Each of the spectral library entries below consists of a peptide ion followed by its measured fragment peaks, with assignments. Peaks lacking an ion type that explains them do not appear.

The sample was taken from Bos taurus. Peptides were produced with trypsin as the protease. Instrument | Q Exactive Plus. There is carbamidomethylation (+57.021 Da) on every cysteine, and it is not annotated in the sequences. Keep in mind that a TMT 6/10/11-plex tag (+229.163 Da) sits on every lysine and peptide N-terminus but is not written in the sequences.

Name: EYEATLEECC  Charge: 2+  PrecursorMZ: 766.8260
102.06 20 [E immonium]
133.04 62 [C(cam) immonium]
136.08 17 [Y immonium]
161.04 5 [y1-H2O]
179.05 96 [y1]
215.14 5 [TL internal]
230.17 100 [whole tag]
241.08 8 [EE-H2O internal]
243.13 5 [LE internal]
259.09 6 [EE internal]
272.07 6 [EC-H2O internal]
290.08 7 [EC internal]
321.07 24 [y2-H2O]
331.22 10 [a1]
339.08 49 [y2]
359.21 25 [b1]
494.28 5 [a2]
522.27 9 [b2]
623.32 10 [a3]
651.32 43 [b3]
722.35 35 [b4]
795.41 12 [a5]
805.39 26 [b5-H2O]
823.40 50 [b5]
918.48 12 [b6-H2O]
936.48 17 [b6]
1037.53 5 [a7]
1065.53 19 [b7]
1194.57 11 [b8]
Assignment confidence: 99%

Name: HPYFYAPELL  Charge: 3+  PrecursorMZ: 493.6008
102.06 5 [E immonium]
110.07 6 [H immonium]
120.08 44 [F immonium]
132.10 38 [y1]
136.08 100 [Y immonium]
141.10 4 [AP-CO internal]
169.10 10 [AP internal]
199.11 23 [PE-CO internal]
227.10 40 [PE internal]
230.17 60 [whole tag]
233.13 10 [PY-CO internal]
245.19 8 [y2]
261.12 7 [PY internal]
314.18 36 [b3^2+]
339.23 13 [a1]
340.19 5 [PEL internal]
367.23 69 [b1]
387.71 50 [b4^2+]
408.19 6 [PYF internal]
469.24 20 [b5^2+]
504.76 9 [b6^2+]
599.35 5 [a3]
627.35 22 [b3]
746.42 12 [a4]
774.41 34 [b4]
909.48 7 [a5]
937.48 11 [b5]
1008.52 12 [b6]
Assignment confidence: 99%